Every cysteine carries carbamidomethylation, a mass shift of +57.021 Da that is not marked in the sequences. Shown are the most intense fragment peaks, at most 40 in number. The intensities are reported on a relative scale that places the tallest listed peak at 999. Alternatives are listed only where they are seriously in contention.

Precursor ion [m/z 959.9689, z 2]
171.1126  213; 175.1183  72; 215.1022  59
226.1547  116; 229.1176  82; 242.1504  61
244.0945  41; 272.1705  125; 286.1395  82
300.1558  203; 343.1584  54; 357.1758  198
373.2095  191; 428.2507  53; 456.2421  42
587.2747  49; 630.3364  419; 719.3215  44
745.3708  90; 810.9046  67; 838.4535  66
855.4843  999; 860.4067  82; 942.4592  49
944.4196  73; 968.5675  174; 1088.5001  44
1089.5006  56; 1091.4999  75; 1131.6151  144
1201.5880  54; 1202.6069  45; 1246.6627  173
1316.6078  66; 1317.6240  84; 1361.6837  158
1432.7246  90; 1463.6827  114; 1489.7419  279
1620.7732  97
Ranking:
  AGIDVFDIEVDEKDPEK (99%)
Calculated monoisotopic mass: 1917.9208 Da | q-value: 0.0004 | Protein match: Fused malic enzyme oxidoreductase phosphotransacetylase (maeB1, Q1LIV8) | Protein's organism: Cupriavidus metallidurans | Neutral mass: 1917.923 Da | Termini: one end was not made by the enzyme | Order not fixed by the main ion series: A1-I3, E9-V10, E12-D14, P15-K17
Fragment matches:
ion	m/z
y3	373.2095
y6	745.3708
y7	860.4067
y9	1088.5001
y10	1201.5880
y11	1316.6078
y12	1463.6827
b3	242.1504
b4	357.1758
b5	456.2421
b9-H2O	942.4592
a5	428.2507
y9 iso1	1089.5006

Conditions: The sample material stems from Cupriavidus metallidurans CH34. Sample details: medium: Tris-buffered mineral salt medium with sodium gluconate. Cleavage enzyme: trypsin. The measurements used Orbitrap Exploris 480 as the mass spectrometer and HCD for fragmentation.